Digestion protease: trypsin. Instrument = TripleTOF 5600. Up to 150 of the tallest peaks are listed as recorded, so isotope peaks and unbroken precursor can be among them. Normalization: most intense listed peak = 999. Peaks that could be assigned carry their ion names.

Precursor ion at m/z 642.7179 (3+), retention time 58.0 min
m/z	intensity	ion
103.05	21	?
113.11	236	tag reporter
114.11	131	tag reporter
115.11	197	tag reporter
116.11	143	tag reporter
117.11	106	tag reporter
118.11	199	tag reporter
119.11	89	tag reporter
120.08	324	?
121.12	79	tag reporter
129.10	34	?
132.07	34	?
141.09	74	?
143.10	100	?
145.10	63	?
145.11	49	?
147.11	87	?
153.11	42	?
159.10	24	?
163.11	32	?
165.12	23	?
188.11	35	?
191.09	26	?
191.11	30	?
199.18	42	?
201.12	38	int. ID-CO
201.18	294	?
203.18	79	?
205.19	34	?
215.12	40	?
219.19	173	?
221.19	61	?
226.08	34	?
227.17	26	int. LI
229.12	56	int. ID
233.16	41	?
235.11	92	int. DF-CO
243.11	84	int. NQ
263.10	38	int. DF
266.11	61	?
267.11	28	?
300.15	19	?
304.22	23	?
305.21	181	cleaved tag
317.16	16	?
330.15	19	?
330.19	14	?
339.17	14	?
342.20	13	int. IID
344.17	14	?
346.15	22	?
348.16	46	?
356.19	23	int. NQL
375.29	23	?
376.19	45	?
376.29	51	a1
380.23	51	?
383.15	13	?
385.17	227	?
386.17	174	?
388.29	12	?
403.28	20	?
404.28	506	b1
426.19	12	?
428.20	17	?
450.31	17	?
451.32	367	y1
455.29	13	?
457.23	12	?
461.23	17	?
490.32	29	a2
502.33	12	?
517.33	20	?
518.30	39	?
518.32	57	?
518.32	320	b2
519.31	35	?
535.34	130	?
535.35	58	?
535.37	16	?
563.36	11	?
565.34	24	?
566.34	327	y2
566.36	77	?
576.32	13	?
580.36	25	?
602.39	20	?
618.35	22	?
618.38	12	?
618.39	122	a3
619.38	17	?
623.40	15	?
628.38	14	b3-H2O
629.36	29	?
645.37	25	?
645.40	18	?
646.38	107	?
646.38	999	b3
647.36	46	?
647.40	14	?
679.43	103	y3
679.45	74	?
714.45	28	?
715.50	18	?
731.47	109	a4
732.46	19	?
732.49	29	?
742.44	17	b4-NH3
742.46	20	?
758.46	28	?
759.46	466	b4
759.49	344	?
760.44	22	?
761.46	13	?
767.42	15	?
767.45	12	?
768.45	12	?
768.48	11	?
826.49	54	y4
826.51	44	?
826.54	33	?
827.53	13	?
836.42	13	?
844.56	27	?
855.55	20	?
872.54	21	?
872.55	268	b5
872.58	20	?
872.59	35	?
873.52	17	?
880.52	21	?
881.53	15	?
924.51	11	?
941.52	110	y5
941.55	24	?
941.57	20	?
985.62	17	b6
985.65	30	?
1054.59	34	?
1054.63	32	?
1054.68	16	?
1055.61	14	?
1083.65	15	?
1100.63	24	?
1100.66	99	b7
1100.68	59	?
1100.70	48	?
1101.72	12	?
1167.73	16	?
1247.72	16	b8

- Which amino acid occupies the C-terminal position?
  Lysine, i.e. K.

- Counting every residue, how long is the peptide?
  Residues: 11.

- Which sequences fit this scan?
  1) (+304.21)-VNQLIIDFLDK(+304.21)	99%

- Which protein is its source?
  AB hydrolase-1 domain-containing protein (Ahy_B03g066876, A0A445A5E1), residues 300 to 310; it is shared, with other genes numbering 1.

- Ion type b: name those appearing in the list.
  b1, b2, b3, b4, b5, b6, b7 and b8.